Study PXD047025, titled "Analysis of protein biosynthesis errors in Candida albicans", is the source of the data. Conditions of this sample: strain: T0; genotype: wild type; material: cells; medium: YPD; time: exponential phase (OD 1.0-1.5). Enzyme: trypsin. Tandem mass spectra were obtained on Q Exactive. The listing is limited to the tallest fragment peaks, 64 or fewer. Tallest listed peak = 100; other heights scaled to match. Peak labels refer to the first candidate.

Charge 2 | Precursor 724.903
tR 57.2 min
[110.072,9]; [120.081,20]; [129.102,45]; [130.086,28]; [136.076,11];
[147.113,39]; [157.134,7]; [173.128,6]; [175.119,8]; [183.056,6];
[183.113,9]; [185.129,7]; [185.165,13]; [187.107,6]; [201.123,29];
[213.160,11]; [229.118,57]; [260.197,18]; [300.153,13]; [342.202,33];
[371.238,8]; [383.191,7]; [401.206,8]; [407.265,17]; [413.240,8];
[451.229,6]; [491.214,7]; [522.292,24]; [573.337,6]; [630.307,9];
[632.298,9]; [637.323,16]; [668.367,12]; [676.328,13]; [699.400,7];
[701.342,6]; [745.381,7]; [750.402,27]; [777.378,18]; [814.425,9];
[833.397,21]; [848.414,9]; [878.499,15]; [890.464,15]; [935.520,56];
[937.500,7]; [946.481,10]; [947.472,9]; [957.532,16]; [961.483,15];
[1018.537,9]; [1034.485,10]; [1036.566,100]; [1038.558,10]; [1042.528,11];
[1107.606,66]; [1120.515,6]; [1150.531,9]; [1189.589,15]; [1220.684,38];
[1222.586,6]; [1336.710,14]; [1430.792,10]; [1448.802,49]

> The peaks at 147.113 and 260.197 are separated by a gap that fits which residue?
Measured gap 113.084 versus residue mass 113.084: a match to leucine or isoleucine (L/I).

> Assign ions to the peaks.
y_9	1036.566
y_10	1107.606
b_2	229.118
y_8	935.520
p	1448.802
y_1-18	129.102
y_1	147.113
y_11	1220.684
b_3	342.202
a_2	201.123
y_1-17	130.086
y_6	750.402
y_4	522.292
imm(F)	120.081
y_2	260.197
y_3	407.265
y_5	637.323
y_7	878.499
int(DLA)	300.153
y_12^2+	668.367
int(DLAT)	401.206
b_4	413.240
int(LA-28)	157.134
int(IDDF)	491.214
b_7	699.400
int(LA)	185.129

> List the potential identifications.
IDLATGKIDDFIK
Conf.: very high, 99%

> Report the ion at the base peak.
For m/z 1036.566, the assignment is y_9: the last 9 residues (TGKIDDFIK), charge 1+.